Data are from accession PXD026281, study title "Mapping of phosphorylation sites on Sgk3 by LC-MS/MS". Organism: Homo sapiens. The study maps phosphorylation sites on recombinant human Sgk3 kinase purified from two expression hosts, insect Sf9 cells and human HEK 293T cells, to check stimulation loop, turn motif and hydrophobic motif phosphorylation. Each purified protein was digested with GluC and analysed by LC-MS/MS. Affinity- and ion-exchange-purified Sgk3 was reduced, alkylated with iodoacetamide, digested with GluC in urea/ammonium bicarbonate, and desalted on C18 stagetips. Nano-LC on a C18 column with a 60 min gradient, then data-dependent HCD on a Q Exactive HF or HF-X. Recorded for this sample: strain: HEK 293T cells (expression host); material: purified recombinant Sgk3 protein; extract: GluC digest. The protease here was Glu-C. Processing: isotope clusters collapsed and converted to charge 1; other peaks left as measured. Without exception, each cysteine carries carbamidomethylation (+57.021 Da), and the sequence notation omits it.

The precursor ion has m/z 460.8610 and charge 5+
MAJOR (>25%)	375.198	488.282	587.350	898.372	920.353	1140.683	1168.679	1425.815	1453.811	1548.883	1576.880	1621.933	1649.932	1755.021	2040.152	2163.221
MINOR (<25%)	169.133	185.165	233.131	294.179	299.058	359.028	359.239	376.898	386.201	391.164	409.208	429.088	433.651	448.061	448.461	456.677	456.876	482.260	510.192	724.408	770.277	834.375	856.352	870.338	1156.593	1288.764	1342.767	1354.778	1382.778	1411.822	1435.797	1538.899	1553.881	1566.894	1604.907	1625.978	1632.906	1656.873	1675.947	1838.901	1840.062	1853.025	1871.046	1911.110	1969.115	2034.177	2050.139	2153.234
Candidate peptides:
#1 M(+15.99)LAVDAPRRHKVSVHVLARE (fairly high, 90%)
Modified residues: oxidation on M1
Formula: C99H170N34O27S
Theoretical neutral mass: 2299.2695 Da
Precursor error: -0.4 ppm
Intensity explained: 44%
Bond coverage: 8 of 19
Taxon: Homo sapiens
Residues the ladder does not order: M1-L2, V4-D5, A6-V14, A18-R19
Assigned peaks: 488.282 is y4 | 2040.152 is y18 | 1548.883 is a14 | 1576.880 is b14 | 587.350 is y5 | 1755.021 is y15 | 375.198 is y3 | 1649.932 is b15-CH4SO | 1969.115 is y17 | 233.131 is a2 | 724.408 is y6 | 2153.234 is b19 | 448.061 is p-CH4SO^5 | 482.260 is b5-CH4SO | 294.179 is y5++ | 1853.025 is y16-NH3